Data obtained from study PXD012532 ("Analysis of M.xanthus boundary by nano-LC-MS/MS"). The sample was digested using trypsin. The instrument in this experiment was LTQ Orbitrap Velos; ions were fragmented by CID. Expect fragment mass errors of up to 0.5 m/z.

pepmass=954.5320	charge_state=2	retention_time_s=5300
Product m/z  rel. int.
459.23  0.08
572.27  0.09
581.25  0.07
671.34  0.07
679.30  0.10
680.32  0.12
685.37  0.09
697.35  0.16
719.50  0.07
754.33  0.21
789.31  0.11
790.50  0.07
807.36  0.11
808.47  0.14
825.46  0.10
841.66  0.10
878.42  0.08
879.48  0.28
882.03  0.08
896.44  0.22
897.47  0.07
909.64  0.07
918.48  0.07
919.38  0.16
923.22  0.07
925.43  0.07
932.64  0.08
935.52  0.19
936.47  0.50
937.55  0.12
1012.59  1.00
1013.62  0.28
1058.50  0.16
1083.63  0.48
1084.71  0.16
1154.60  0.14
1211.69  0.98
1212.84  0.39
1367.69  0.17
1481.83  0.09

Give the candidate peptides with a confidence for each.
1) LLEANGVGAAPTELLNLGR: very high

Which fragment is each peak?
459.23 y_4, 572.27 y_5, 581.25 b_6-17, 679.30 b_7-18, 680.32 b_7-17, 685.37 y_6, 697.35 b_7, 754.33 b_8, 807.36 b_9-18, 808.47 b_9-17, 825.46 b_9, 841.66 y_17(2+), 878.42 b_10-18, 879.48 b_10-17, 896.44 b_10, 1012.59 y_9, 1013.62 y_9 M+1, 1083.63 y_10, 1084.71 y_10 M+1, 1154.60 y_11, 1211.69 y_12, 1212.84 y_12 M+1, 1367.69 y_14, 1481.83 y_15

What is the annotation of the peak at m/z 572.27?
m/z 572.27 is y_5: the last 5 residues (LNLGR), charge 1+.

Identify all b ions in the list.
b7, b8, b9 and b10.